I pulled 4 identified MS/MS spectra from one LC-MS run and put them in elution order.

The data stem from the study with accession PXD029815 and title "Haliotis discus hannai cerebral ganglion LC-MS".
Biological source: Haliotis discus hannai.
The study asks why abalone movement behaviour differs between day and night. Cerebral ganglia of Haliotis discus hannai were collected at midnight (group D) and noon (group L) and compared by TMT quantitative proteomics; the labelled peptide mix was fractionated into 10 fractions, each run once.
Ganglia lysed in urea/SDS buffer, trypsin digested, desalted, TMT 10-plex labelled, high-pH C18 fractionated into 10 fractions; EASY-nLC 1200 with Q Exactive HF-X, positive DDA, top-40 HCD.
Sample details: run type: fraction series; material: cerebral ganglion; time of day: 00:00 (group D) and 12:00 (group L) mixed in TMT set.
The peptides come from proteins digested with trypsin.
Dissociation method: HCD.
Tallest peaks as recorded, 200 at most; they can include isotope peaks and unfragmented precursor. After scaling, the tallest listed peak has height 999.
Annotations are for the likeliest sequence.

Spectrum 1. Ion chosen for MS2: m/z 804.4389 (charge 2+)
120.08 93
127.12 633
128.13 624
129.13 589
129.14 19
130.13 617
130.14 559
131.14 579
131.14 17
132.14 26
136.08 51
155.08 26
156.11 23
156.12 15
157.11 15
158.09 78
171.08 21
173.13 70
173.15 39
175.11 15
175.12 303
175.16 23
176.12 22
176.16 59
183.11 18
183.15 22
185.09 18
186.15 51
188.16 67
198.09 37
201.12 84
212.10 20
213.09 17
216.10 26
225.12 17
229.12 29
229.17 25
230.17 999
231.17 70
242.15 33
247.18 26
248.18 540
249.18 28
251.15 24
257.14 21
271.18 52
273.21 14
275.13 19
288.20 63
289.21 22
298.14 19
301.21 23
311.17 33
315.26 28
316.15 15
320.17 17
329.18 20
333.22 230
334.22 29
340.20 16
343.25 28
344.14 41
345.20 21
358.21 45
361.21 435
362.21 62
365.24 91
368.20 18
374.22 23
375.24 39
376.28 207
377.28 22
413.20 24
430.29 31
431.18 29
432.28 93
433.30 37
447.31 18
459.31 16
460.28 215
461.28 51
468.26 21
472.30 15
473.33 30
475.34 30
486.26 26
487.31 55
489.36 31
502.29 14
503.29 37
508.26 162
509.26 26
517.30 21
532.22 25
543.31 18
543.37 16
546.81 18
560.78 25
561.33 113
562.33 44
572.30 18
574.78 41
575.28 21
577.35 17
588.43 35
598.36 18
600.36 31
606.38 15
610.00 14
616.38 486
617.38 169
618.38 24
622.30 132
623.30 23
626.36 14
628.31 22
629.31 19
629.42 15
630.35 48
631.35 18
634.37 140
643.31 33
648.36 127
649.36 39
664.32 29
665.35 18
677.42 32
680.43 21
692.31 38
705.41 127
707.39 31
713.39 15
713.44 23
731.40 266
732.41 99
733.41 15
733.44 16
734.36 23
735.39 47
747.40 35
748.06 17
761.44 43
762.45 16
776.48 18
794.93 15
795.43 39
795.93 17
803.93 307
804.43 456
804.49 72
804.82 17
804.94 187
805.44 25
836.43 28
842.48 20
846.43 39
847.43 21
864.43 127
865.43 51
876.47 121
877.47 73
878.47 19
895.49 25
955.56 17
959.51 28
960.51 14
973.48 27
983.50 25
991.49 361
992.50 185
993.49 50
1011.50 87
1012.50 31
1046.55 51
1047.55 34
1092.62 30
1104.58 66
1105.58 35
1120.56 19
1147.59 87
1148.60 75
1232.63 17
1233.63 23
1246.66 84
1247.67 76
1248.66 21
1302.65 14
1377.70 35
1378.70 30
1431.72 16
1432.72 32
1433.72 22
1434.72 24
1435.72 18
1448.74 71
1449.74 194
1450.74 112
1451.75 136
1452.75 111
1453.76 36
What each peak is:
175.12: y(1)
288.20: y(2)
375.24: y(3)
503.29: y(4)
616.38: y(5)
731.40: y(6)
846.43: y(7)
959.51: y(8)
1046.55: y(9)
1147.59: y(10)
1246.66: y(11)
361.21: b(1)
460.28: b(2)
561.33: b(3)
648.36: b(4)
761.44: b(5)
876.47: b(6)
991.49: b(7)
1104.58: b(8)
1232.63: b(9)
157.11: y(1)-H2O
158.09: y(1)-NH3
271.18: y(2)-NH3
358.21: y(3)-NH3
486.26: y(4)-NH3
598.36: y(5)-H2O
713.39: y(6)-H2O
543.31: b(3)-H2O
630.35: b(4)-H2O
973.48: b(7)-H2O
1302.65: b(10)-NH3
333.22: a(1)
432.28: a(2)
733.44: a(5)
794.93: prec-H2O^2
803.93: prec^2
173.13: int. VT-CO
183.11: int. VT-H2O
198.09: int. QS-H2O
201.12: int. VT
216.10: int. QS
229.12: int. LD
242.15: int. IQ
298.14: int. SLD-H2O
311.17: int. IQS-H2O
316.15: int. SLD
329.18: int. IQS
344.14: int. LDD
431.18: int. SLDD
230.17: whole tag
127.12: reporter ion
128.13: reporter ion
129.13: reporter ion
129.14: reporter ion
130.13: reporter ion
130.14: reporter ion
131.14: reporter ion
131.14: reporter ion
132.14: reporter ion isotope
176.12: y(1) isotope
231.17: whole tag isotope
289.21: y(2) isotope
334.22: a(1) isotope
362.21: b(1) isotope
461.28: b(2) isotope
562.33: b(3) isotope
617.38: y(5) isotope
618.38: y(5) 2nd isotope
631.35: b(4)-H2O isotope
649.36: b(4) isotope
732.41: y(6) isotope
733.41: y(6) 2nd isotope
762.45: b(5) isotope
795.43: prec-H2O^2 isotope
795.93: prec-H2O^2 2nd isotope
804.43: prec^2 isotope
804.94: prec^2 2nd isotope
805.44: prec^2 3rd isotope
847.43: y(7) isotope
877.47: b(6) isotope
878.47: b(6) 2nd isotope
960.51: y(8) isotope
992.50: b(7) isotope
993.49: b(7) 2nd isotope
1047.55: y(9) isotope
1105.58: b(8) isotope
1148.60: y(10) isotope
1233.63: b(9) isotope
1247.67: y(11) isotope
1248.66: y(11) 2nd isotope
Hits:
  [+229.1629]-MVTSLDDIQSLR isolated at M+1, 99%
Molecular formula: C65[13C]4H120N17[15N]O23S; Calculated monoisotopic mass: 1605.8599 Da; Bonds covered: 11 of 11; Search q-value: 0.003

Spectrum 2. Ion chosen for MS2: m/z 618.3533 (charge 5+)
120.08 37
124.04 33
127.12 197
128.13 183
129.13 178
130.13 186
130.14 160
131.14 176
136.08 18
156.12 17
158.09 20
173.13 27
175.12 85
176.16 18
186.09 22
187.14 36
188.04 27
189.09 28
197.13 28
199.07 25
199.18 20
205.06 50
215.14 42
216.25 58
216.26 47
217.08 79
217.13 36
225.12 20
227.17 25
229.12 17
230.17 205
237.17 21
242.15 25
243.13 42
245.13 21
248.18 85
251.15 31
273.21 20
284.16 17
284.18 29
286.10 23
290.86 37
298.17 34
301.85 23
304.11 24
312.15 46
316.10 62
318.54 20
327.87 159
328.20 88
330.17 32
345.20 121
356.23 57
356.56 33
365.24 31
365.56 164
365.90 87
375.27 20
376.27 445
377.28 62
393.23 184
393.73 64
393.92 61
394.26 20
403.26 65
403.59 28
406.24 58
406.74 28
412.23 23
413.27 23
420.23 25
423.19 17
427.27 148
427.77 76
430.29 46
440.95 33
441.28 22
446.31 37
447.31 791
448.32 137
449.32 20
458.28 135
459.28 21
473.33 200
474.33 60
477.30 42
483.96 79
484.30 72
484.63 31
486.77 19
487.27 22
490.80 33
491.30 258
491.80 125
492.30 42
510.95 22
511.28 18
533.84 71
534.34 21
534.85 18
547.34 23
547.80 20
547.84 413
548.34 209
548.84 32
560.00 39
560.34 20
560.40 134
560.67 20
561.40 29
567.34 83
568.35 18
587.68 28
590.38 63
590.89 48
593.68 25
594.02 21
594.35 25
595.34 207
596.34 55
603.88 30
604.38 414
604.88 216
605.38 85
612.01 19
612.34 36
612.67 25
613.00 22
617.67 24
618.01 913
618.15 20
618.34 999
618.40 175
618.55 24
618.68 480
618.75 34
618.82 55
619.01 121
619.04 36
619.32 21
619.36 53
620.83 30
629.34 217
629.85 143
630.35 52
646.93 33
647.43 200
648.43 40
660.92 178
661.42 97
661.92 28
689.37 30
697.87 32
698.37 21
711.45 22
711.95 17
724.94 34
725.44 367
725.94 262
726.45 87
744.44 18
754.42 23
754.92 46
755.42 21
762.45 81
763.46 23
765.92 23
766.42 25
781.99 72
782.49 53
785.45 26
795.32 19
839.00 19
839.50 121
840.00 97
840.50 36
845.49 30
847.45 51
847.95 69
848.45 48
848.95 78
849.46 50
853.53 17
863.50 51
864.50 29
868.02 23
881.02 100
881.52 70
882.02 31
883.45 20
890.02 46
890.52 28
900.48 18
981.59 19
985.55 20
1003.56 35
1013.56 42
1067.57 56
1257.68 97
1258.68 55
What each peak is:
376.27: y(1)
447.31: y(2)
560.40: y(3)
647.43: y(4)
762.45: y(5)
863.50: y(6)
1067.57: y(8)
853.53: b(3)
427.27: b(3)^2
981.59: b(4)
491.30: b(4)^2
327.87: b(4)^3
547.84: b(5)^2
365.56: b(5)^3
604.38: b(6)^2
403.26: b(6)^3
660.92: b(7)^2
440.95: b(7)^3
725.44: b(8)^2
483.96: b(8)^3
781.99: b(9)^2
839.50: b(10)^2
560.00: b(10)^3
890.02: b(11)^2
593.68: b(11)^3
430.29: y(2)-NH3
744.44: y(5)-H2O
845.49: y(6)-H2O
1003.56: y(8)-CH4SO
881.02: b(11)-H2O^2
618.15: prec^5
158.09: int. QG-CO
186.09: int. QG
187.14: int. TL-CO
189.09: int. DT-CO
197.13: int. TL-H2O
199.07: int. DT-H2O
199.18: int. LI-CO
205.06: int. GM[+15.9949]
215.14: int. TL
217.08: int. DT
225.12: int. IE-H2O
227.17: int. LI
229.12: int. ID
242.15: int. QL
243.13: int. IE
286.10: int. TDS-H2O
304.11: int. TDS
312.15: int. IDT-H2O
330.17: int. IDT
230.17: whole tag
127.12: reporter ion
128.13: reporter ion
129.13: reporter ion
130.13: reporter ion
130.14: reporter ion
131.14: reporter ion
328.20: b(4)^3 isotope
365.90: b(5)^3 isotope
377.28: y(1) isotope
403.59: b(6)^3 isotope
427.77: b(3)^2 isotope
441.28: b(7)^3 isotope
448.32: y(2) isotope
449.32: y(2) 2nd isotope
484.30: b(8)^3 isotope
484.63: b(8)^3 2nd isotope
491.80: b(4)^2 isotope
492.30: b(4)^2 2nd isotope
548.34: b(5)^2 isotope
548.84: b(5)^2 2nd isotope
560.34: b(10)^3 isotope
560.67: b(10)^3 2nd isotope
561.40: y(3) isotope
594.02: b(11)^3 isotope
594.35: b(11)^3 2nd isotope
604.88: b(6)^2 isotope
605.38: b(6)^2 2nd isotope
648.43: y(4) isotope
661.42: b(7)^2 isotope
661.92: b(7)^2 2nd isotope
725.94: b(8)^2 isotope
726.45: b(8)^2 2nd isotope
763.46: y(5) isotope
782.49: b(9)^2 isotope
840.00: b(10)^2 isotope
840.50: b(10)^2 2nd isotope
864.50: y(6) isotope
881.52: b(11)-H2O^2 isotope
882.02: b(11)-H2O^2 2nd isotope
890.52: b(11)^2 isotope
Hits:
  [+229.1629]-EK[+229.1629]HQLIIEIDTLQGM[+15.9949]TDSLAK[+229.1629] isolated at M+1, 98%
Molecular formula: C127[13C]12H235N30[15N]3O42S; Calculated monoisotopic mass: 3085.7302 Da; Bonds covered: 16 of 20; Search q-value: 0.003

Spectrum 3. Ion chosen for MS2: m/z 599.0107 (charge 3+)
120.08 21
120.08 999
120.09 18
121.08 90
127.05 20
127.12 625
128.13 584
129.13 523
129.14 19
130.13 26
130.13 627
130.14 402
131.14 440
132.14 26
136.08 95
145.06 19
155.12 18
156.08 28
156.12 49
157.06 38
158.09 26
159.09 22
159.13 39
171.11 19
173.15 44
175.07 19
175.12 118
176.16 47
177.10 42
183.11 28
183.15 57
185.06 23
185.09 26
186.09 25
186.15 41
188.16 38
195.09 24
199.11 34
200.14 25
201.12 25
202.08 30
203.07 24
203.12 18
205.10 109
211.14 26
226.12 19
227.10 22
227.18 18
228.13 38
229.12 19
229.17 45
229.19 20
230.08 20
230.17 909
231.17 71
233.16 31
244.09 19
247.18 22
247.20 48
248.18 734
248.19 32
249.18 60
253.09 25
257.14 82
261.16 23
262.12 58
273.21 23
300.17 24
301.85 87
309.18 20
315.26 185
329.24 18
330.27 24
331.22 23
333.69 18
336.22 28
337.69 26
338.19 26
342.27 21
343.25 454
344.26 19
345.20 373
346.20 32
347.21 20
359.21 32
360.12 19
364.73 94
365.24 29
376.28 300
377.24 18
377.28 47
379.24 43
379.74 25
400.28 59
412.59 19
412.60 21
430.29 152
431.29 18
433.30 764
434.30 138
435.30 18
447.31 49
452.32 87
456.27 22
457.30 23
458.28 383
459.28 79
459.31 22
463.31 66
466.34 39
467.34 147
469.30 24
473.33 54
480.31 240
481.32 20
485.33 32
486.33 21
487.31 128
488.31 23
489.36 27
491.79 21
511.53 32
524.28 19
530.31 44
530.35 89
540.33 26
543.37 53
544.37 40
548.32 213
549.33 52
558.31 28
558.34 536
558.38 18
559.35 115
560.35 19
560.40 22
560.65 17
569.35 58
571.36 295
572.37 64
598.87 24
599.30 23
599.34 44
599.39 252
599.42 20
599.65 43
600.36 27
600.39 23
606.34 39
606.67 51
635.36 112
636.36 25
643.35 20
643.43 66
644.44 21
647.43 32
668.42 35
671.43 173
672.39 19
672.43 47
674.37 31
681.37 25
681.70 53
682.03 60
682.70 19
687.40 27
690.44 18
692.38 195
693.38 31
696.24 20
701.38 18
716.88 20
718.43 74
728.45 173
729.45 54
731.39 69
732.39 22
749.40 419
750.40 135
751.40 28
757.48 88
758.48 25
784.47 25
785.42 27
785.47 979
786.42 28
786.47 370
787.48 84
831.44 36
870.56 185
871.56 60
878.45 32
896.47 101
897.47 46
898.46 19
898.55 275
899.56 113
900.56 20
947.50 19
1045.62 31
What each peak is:
376.28: y(1)
433.30: y(2)
548.32: y(3)
635.36: y(4)
692.38: y(5)
749.40: y(6)
896.47: y(7)
343.25: b(1)
400.28: b(2)
487.31: b(3)
558.34: b(4)
671.43: b(5)
728.45: b(6)
785.47: b(7)
898.55: b(8)
1045.62: b(9)
530.31: y(3)-H2O
309.18: y(4)-H2O^2
674.37: y(5)-H2O
337.69: y(5)-H2O^2
731.39: y(6)-H2O
878.45: y(7)-H2O
469.30: b(3)-H2O
540.33: b(4)-H2O
315.26: a(1)
459.31: a(3)
530.35: a(4)
643.43: a(5)
757.48: a(7)
870.56: a(8)
127.05: int. GS-H2O
145.06: int. GS
171.11: int. IG
175.07: int. SD-CO
177.10: int. FG-CO
185.06: int. SD-H2O
202.08: int. GGS
203.07: int. SD
205.10: int. FG
228.13: int. IGG
233.16: int. LF-CO
261.16: int. LF
262.12: int. FGG
120.08: F immonium
230.17: whole tag
127.12: reporter ion
128.13: reporter ion
129.13: reporter ion
129.14: reporter ion
130.13: reporter ion
130.13: reporter ion
130.14: reporter ion
131.14: reporter ion
121.08: F immonium isotope
132.14: reporter ion isotope
231.17: whole tag isotope
338.19: y(5)-H2O^2 isotope
344.26: b(1) isotope
377.28: y(1) isotope
434.30: y(2) isotope
435.30: y(2) 2nd isotope
488.31: b(3) isotope
549.33: y(3) isotope
559.35: b(4) isotope
560.35: b(4) 2nd isotope
636.36: y(4) isotope
644.44: a(5) isotope
672.43: b(5) isotope
693.38: y(5) isotope
729.45: b(6) isotope
732.39: y(6)-H2O isotope
750.40: y(6) isotope
751.40: y(6) 2nd isotope
758.48: a(7) isotope
786.47: b(7) isotope
787.48: b(7) 2nd isotope
871.56: a(8) isotope
897.47: y(7) isotope
899.56: b(8) isotope
900.56: b(8) 2nd isotope
Hits:
  [+229.1629]-IGSAIGGLFGGSDGK[+229.1629] isolated at M+1, 99%
Molecular formula: C74[13C]8H134N18[15N]2O24; Calculated monoisotopic mass: 1793.0089 Da; Bonds covered: 14 of 14; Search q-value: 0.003

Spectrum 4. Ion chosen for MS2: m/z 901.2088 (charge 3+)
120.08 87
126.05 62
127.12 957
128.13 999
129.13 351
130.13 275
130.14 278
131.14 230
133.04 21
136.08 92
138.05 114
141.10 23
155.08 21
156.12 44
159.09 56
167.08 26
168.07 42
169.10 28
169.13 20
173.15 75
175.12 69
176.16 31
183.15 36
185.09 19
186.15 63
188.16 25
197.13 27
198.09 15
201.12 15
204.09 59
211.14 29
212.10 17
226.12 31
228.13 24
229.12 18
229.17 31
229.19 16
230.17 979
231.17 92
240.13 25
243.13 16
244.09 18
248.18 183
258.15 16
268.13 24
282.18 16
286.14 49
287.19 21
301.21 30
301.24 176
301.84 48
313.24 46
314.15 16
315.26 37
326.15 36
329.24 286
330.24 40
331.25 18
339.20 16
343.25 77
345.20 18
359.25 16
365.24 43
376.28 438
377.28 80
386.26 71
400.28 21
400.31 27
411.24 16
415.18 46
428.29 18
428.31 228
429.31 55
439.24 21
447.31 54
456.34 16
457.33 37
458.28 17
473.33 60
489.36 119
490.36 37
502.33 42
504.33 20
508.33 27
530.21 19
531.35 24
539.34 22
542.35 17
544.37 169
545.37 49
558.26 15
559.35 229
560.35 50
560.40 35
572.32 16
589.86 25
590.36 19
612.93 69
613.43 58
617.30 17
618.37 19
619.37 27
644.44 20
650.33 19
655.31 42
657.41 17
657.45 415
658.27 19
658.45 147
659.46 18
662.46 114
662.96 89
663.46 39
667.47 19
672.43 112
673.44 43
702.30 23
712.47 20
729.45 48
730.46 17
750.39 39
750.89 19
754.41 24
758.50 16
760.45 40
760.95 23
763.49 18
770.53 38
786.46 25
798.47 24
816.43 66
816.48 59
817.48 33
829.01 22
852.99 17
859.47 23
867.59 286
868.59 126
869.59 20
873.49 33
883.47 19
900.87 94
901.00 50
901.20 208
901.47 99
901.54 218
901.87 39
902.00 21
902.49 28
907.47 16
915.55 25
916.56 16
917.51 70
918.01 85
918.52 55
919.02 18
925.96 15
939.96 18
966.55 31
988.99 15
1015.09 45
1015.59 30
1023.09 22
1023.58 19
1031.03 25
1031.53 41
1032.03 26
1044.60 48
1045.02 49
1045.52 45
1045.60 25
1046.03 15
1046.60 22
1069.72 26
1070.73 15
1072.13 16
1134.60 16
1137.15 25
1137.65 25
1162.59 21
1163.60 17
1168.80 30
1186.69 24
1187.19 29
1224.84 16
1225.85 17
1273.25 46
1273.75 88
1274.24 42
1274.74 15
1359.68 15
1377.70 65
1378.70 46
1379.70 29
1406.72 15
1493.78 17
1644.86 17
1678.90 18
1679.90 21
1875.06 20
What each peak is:
376.28: y(1)
489.36: y(2)
560.40: y(3)
657.45: y(4)
770.53: y(5)
867.59: y(6)
1224.84: y(7)
612.93: y(7)^2
662.46: y(8)^2
763.49: y(10)^2
829.01: y(11)^2
1015.09: y(15)^2
1137.15: y(17)^2
1186.69: y(18)^2
329.24: b(1)
428.31: b(2)
559.35: b(3)
672.43: b(4)
729.45: b(5)
816.48: b(6)
915.55: b(7)
1044.60: b(8)
1377.70: b(11)
917.51: b(13)^2
359.25: y(1)-NH3
798.47: b(6)-H2O
1359.68: b(11)-H2O
301.24: a(1)
400.31: a(2)
531.35: a(3)
644.44: a(4)
900.87: prec^3
141.10: int. PA-CO
169.10: int. PA
183.15: int. PL-CO
201.12: int. VE-CO
211.14: int. PL
229.12: int. VE
240.13: int. IGS-H2O
258.15: int. IGS
282.18: int. LPA
457.33: int. VK[+229.1629]
667.47: int. VK[+229.1629]PL
230.17: whole tag
127.12: reporter ion
128.13: reporter ion
129.13: reporter ion
130.13: reporter ion
130.14: reporter ion
131.14: reporter ion
231.17: whole tag isotope
330.24: b(1) isotope
377.28: y(1) isotope
429.31: b(2) isotope
490.36: y(2) isotope
560.35: b(3) isotope
613.43: y(7)^2 isotope
658.45: y(4) isotope
659.46: y(4) 2nd isotope
662.96: y(8)^2 isotope
663.46: y(8)^2 2nd isotope
673.44: b(4) isotope
730.46: b(5) isotope
868.59: y(6) isotope
869.59: y(6) 2nd isotope
901.20: prec^3 isotope
901.54: prec^3 2nd isotope
901.87: prec^3 3rd isotope
916.56: b(7) isotope
918.01: b(13)^2 isotope
918.52: b(13)^2 2nd isotope
919.02: b(13)^2 3rd isotope
1015.59: y(15)^2 isotope
1045.60: b(8) isotope
1046.60: b(8) 2nd isotope
1137.65: y(17)^2 isotope
1187.19: y(18)^2 isotope
1225.85: y(7) isotope
1378.70: b(11) isotope
1379.70: b(11) 2nd isotope
Hits:
  [+229.1629]-VVMIGSVEMSDVK[+229.1629]PLPALK[+229.1629] isolated at M+1, 99%
Molecular formula: C114[13C]12H217N24[15N]3O32S2; Calculated monoisotopic mass: 2699.5938 Da; Bonds covered: 17 of 18; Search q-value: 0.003